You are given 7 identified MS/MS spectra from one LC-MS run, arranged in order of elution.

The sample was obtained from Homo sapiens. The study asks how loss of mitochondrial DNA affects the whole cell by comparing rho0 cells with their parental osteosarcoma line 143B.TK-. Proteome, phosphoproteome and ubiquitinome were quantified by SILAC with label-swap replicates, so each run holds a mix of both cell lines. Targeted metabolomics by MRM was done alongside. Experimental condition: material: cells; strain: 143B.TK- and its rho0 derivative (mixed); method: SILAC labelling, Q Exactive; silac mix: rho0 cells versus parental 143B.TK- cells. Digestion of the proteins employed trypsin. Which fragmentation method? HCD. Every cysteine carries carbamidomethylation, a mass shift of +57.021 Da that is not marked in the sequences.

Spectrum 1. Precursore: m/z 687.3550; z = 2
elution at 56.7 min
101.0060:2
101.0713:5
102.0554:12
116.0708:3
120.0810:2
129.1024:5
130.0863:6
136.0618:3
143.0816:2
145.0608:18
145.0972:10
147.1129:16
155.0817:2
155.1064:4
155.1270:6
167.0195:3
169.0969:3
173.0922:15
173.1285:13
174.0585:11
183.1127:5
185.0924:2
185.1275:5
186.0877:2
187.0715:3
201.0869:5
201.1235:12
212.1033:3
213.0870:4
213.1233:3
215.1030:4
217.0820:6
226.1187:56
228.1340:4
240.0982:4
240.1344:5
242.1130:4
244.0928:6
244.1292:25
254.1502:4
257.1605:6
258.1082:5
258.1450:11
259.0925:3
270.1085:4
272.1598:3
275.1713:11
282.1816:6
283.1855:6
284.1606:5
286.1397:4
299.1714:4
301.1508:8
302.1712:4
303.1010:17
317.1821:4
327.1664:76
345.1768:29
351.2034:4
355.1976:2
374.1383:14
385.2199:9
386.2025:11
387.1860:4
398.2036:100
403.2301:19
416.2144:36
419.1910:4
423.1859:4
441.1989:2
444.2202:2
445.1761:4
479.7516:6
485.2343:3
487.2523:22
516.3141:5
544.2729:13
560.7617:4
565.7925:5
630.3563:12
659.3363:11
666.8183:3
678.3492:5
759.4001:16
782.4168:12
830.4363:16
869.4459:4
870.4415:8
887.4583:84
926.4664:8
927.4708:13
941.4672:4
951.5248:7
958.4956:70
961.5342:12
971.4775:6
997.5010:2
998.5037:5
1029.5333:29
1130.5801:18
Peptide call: [Carbamyl]-TVTAAGAENIQQK
Reliability: 0.99
Next best: nothing close
Mods: carbamylation on the N-terminus
Chemical formula: C56H96N18O22
Matched intensity: 77%
Cleavages seen: 12 of 12
Observed mass: 1372.695 Da
Peak labels:
398.2036 → b(4)-18
887.4583 → y(8)
327.1664 → b(3)-18
958.4956 → y(9)
226.1187 → b(2)-18
416.2144 → b(4)
1029.5333 → y(10)
345.1768 → b(3)
244.1292 → b(2)
487.2523 → b(5)
403.2301 → y(3)
145.0608 → b(1)
1130.5801 → y(11)
830.4363 → y(7)
759.4001 → y(6)
147.1129 → y(1)
173.0922 → internal TA
544.2729 → b(6)
173.1285 → internal VT-28
201.1235 → internal VT
630.3563 → y(5)
102.0554 → E immonium
386.2025 → y(3)-17
258.1450 → y(2)-17
275.1713 → y(2)
145.0972 → internal TA-28
385.2199 → y(3)-18
301.1508 → internal TAAG
130.0863 → y(1)-17
479.7516 → y(9)^2
257.1605 → y(2)-18
244.0928 → internal EN
971.4775 → b(10)
201.0869 → internal AE
678.3492 → p-18^2
183.1127 → internal VT-18
129.1024 → y(1)-18
258.1082 → internal GAE
101.0713 → Q immonium
516.3141 → y(4)
565.7925 → y(11)^2
941.4672 → y(9)-17
254.1502 → internal VTA-18
317.1821 → a(3)
228.1340 → internal NI
869.4459 → y(8)-18
240.0982 → internal GAE-18
485.2343 → internal ENIQ
272.1598 → internal VTA
143.0816 → internal AA
155.0817 → internal TA-18

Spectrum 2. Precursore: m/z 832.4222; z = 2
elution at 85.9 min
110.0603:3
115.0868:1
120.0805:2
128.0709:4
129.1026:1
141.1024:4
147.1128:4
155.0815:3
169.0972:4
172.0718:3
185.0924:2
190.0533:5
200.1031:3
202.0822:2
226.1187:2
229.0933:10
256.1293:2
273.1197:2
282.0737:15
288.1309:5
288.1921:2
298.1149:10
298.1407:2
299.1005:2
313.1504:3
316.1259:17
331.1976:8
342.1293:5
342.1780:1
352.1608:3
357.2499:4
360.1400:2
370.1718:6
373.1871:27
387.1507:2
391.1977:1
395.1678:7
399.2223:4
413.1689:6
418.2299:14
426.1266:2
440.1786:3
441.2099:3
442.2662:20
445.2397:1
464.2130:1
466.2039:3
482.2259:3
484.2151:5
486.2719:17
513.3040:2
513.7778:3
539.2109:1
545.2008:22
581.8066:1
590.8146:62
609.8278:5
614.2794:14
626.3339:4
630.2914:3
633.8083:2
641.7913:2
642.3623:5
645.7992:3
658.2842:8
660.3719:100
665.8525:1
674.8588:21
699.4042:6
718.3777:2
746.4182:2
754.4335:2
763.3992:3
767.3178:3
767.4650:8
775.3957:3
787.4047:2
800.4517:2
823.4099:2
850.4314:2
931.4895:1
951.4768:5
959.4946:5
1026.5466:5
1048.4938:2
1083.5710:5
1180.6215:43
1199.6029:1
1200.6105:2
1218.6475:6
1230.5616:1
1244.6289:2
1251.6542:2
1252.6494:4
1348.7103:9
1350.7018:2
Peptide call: [Carbamyl]-AGGSPAPGPETPAISPSK
Reliability: 0.99
Next best: nothing close
Mods: carbamylation on the N-terminus
Chemical formula: C71H114N20O26
Matched intensity: 42%
Cleavages seen: 13 of 17
Observed mass: 1662.830 Da
Peak labels:
590.8146 → y(12)^2
1180.6215 → y(12)
674.8588 → y(14)^2
316.1259 → b(4)
418.2299 → y(4)
298.1149 → b(4)-18
229.0933 → b(3)
1348.7103 → y(14)
331.1976 → y(3)
395.1678 → b(5)-18
699.4042 → y(7)
484.2151 → b(6)
1026.5466 → y(10)
1083.5710 → y(11)
288.1309 → a(4)
626.3339 → y(13)^2
1252.6494 → y(13) 13C
147.1128 → y(1)
482.2259 → internal PGPET
172.0718 → b(2)
775.3957 → y(17)^2
313.1504 → internal GSPA
513.7778 → y(10)^2
466.2039 → b(6)-18
1251.6542 → y(13)
800.4517 → y(8)
202.0822 → internal GGS
226.1187 → internal APG
513.3040 → y(5)-18
718.3777 → y(15)^2
823.4099 → p-18^2
256.1293 → internal SPA
581.8066 → y(12)-18^2
129.1026 → y(1)-18
665.8525 → y(14)-18^2

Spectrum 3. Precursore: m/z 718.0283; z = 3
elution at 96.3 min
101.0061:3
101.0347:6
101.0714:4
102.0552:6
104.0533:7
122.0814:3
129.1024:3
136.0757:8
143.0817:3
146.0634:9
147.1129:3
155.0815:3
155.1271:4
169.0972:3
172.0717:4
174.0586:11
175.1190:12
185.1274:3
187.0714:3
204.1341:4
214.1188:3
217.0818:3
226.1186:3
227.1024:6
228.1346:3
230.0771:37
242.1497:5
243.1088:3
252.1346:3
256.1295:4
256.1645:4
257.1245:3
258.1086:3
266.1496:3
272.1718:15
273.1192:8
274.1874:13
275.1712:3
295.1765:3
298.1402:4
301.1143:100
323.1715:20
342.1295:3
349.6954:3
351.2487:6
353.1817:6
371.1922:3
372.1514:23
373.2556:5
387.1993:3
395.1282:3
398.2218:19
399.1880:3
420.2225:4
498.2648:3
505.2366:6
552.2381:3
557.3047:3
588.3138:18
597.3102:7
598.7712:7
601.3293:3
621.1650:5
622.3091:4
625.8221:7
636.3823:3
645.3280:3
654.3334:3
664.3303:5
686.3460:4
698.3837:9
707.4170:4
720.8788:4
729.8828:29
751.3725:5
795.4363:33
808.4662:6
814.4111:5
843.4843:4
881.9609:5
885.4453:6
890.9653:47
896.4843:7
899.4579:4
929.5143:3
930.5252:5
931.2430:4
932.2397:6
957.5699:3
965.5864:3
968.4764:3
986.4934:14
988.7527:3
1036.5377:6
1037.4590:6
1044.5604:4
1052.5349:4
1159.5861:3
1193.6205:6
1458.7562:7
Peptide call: [Carbamyl]-GEAAPGPAPPAPEATPPPASAAGK
Reliability: 0.99
Next best: nothing close
Mods: carbamylation on the N-terminus
Chemical formula: C94H146N26O32
Matched intensity: 57%
Cleavages seen: 13 of 23
Observed mass: 2151.063 Da
Peak labels:
301.1143 → b(3)
890.9653 → y(20)^2
230.0771 → b(2)
795.4363 → y(9)
729.8828 → y(16)^2
372.1514 → b(4)
323.1715 → internal APGP
398.2218 → y(9)^2
698.3837 → y(8)
273.1192 → a(3)
896.4843 → y(10)
597.3102 → y(13)^2
1458.7562 → y(16)
1193.6205 → y(13)
227.1024 → internal PE
101.0347 → b(1)
102.0552 → E immonium
353.1817 → internal PPAS
881.9609 → y(20)-18^2
420.2225 → internal PGPAP
204.1341 → y(2)
720.8788 → y(16)-18^2
256.1295 → internal PAS
298.1402 → internal APE
155.0815 → internal PG
349.6954 → y(8)^2
252.1346 → internal PGP
147.1129 → y(1)
226.1186 → internal APG
129.1024 → y(1)-18
399.1880 → internal PEAT
275.1712 → y(3)
266.1496 → internal PAP
601.3293 → y(7)
143.0817 → internal AA
169.0972 → internal AP

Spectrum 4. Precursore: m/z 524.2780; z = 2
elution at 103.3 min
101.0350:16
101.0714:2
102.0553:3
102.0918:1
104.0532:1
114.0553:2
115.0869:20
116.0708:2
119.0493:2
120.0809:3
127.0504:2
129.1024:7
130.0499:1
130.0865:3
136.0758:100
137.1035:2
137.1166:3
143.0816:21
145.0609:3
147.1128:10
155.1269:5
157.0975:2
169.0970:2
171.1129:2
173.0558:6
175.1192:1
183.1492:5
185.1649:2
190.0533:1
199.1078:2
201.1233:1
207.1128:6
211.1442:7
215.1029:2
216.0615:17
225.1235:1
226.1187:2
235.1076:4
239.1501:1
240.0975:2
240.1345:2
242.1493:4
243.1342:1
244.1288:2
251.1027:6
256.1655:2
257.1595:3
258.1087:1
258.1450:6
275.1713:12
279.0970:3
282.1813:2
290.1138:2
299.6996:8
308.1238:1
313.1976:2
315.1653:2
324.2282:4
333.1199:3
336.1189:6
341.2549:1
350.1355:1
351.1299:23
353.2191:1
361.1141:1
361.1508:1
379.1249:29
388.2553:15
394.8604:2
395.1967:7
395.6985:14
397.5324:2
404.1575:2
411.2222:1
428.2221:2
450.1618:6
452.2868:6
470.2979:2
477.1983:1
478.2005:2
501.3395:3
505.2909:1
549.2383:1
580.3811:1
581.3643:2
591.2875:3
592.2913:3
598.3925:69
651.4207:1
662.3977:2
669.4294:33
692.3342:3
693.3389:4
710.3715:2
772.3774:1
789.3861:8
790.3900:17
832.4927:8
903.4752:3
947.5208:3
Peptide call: [Carbamyl]-GDYAPILQK
Reliability: 0.99
Next best: nothing close
Mods: carbamylation on the N-terminus
Chemical formula: C47H74N12O15
Matched intensity: 67%
Cleavages seen: 8 of 8
Observed mass: 1046.541 Da
Peak labels:
136.0758 → Y immonium
598.3925 → y(5)
669.4294 → y(6)
379.1249 → b(3)
351.1299 → a(3)
216.0615 → b(2)
101.0350 → b(1)
388.2553 → y(3)
275.1713 → y(2)
147.1128 → y(1)
299.6996 → y(5)^2
832.4927 → y(7)
211.1442 → internal PI
129.1024 → y(1)-18
258.1450 → y(2)-17
251.1027 → internal DY-28
452.2868 → internal PILQ
450.1618 → b(4)
207.1128 → internal YA-28
183.1492 → internal PI-28
235.1076 → internal YA
324.2282 → internal PIL
242.1493 → internal LQ
257.1595 → y(2)-18
947.5208 → y(8)
130.0865 → y(1)-17
501.3395 → y(4)
279.0970 → internal DY
169.0970 → internal AP
101.0714 → Q immonium
282.1813 → internal API
581.3643 → y(5)-17
350.1355 → internal DYA
361.1141 → b(3)-18

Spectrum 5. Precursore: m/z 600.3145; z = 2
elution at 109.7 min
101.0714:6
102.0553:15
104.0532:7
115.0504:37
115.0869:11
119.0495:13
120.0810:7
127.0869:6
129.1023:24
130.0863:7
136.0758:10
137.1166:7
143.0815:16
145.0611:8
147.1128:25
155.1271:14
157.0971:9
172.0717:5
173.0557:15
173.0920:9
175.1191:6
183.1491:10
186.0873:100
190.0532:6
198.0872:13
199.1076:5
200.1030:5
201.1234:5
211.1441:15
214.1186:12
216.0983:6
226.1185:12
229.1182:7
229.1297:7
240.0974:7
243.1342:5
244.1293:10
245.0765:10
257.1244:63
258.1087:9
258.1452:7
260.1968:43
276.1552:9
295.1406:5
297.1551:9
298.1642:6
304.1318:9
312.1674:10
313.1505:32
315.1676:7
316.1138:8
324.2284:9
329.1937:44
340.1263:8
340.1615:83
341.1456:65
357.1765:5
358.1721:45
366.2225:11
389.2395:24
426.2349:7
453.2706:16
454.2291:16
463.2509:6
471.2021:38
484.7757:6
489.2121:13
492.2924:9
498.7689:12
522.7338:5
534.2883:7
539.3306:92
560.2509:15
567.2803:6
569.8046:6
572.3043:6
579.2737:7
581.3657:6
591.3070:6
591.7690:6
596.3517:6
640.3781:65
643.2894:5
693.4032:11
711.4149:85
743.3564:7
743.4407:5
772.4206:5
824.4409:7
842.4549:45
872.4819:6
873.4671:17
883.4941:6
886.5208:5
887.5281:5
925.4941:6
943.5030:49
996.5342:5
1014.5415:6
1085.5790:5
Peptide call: [Carbamyl]-AAATMATPLPGR
Reliability: 0.99
Next best: nothing close
Mods: carbamylation on the N-terminus
Chemical formula: C50H86N16O16S
Matched intensity: 60%
Cleavages seen: 9 of 11
Observed mass: 1198.614 Da
Peak labels:
186.0873 → b(2)
539.3306 → y(5)
711.4149 → y(7)
340.1615 → b(4)-18
640.3781 → y(6)
257.1244 → b(3)
943.5030 → y(9)
358.1721 → b(4)
842.4549 → y(8)
329.1937 → y(3)
471.2021 → b(5)-18
115.0504 → b(1)
143.0815 → internal AA
560.2509 → b(6)
211.1441 → internal PL
489.2121 → b(5)
498.7689 → y(10)-18^2
226.1185 → internal AAT-18
115.0869 → internal AA-28
693.4032 → y(7)-18
312.1674 → y(3)-17
183.1491 → internal PL-28
244.1293 → internal AAT
304.1318 → internal ATM
173.0920 → internal AT
229.1297 → a(3)
104.0532 → M immonium
824.4409 → y(8)-18
534.2883 → y(11)-18^2
925.4941 → y(9)-18
175.1191 → y(1)
591.3070 → p-18^2
463.2509 → y(9)-18^2
1014.5415 → y(10)
996.5342 → y(10)-18
199.1076 → internal TP
1085.5790 → y(11)
643.2894 → b(7)-18

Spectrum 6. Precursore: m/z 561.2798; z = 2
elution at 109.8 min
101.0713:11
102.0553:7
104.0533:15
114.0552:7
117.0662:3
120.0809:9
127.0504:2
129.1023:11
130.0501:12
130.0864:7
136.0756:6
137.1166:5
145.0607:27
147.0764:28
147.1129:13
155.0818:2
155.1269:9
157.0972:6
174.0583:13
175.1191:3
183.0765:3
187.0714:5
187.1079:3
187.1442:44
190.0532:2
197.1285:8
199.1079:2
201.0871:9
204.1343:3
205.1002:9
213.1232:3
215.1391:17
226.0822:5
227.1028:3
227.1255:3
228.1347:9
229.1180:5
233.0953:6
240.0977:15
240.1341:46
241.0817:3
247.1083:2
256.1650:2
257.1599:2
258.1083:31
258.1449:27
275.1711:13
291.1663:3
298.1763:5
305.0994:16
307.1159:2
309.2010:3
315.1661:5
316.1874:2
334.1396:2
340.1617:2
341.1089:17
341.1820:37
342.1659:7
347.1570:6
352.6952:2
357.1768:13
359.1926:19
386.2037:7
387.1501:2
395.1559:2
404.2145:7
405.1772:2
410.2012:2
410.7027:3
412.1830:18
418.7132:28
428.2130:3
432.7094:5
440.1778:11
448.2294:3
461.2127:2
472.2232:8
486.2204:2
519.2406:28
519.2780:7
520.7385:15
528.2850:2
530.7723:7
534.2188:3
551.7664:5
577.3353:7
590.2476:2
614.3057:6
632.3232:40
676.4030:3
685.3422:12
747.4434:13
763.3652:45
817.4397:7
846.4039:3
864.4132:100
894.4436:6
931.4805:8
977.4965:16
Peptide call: [Carbamyl]-TITMLDEQK
Reliability: 0.99
Next best: nothing close
Mods: carbamylation on the N-terminus
Chemical formula: C46H80N12O18S
Matched intensity: 60%
Cleavages seen: 8 of 8
Observed mass: 1120.545 Da
Peak labels:
864.4132 → y(7)
240.1341 → b(2)-18
763.3652 → y(6)
187.1442 → internal IT-28
632.3232 → y(5)
341.1820 → b(3)-18
258.1083 → internal EQ
519.2406 → y(4)
258.1449 → b(2)
145.0607 → b(1)
359.1926 → b(3)
215.1391 → internal IT
977.4965 → y(8)
240.0977 → internal EQ-18
104.0533 → M immonium
147.1129 → y(1)
275.1711 → y(2)
129.1023 → y(1)-18
101.0713 → Q immonium
205.1002 → internal TM-28
197.1285 → internal IT-18
472.2232 → b(4)-18
386.2037 → y(3)-18
404.2145 → y(3)
102.0553 → E immonium
130.0864 → y(1)-17
233.0953 → internal TM
432.7094 → y(7)^2
229.1180 → internal LD
117.0662 → a(1)
846.4039 → y(7)-18
257.1599 → y(2)-18
486.2204 → internal LDEQ

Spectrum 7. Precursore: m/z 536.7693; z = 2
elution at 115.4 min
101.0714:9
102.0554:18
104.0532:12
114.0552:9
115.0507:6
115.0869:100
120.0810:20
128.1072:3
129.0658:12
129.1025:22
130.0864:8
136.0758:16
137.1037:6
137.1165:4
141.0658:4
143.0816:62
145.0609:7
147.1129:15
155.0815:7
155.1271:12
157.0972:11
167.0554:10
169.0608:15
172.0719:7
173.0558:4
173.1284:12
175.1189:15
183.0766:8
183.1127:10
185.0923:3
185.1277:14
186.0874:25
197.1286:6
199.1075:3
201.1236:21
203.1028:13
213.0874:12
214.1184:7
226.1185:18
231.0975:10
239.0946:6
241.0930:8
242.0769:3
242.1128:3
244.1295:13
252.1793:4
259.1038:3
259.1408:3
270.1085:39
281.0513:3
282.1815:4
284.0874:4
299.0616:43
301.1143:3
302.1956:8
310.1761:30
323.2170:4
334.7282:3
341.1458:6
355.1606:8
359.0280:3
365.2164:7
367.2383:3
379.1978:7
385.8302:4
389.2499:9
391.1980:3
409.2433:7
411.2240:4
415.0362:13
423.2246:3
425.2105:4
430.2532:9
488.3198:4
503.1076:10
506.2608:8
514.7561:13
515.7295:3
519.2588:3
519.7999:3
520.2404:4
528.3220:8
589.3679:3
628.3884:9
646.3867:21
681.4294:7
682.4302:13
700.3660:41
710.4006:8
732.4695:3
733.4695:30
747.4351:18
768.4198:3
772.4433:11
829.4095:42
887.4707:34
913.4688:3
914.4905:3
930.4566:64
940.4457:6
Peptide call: [Carbamyl]-VTEGSFVYK
Reliability: 0.99
Next best: nothing close
Mods: carbamylation on the N-terminus
Chemical formula: C49H73N11O16
Matched intensity: 40%
Cleavages seen: 6 of 8
Observed mass: 1071.524 Da
Peak labels:
115.0869 → a(1)
930.4566 → y(8)
143.0816 → b(1)
829.4095 → y(7)
700.3660 → y(6)
310.1761 → y(2)
129.1025 → y(1)-18
120.0810 → F immonium
102.0554 → E immonium
226.1185 → b(2)-18
136.0758 → Y immonium
147.1129 → y(1)
244.1295 → b(2)
130.0864 → y(1)-17
355.1606 → b(3)-18
409.2433 → y(3)
391.1980 → internal GSFV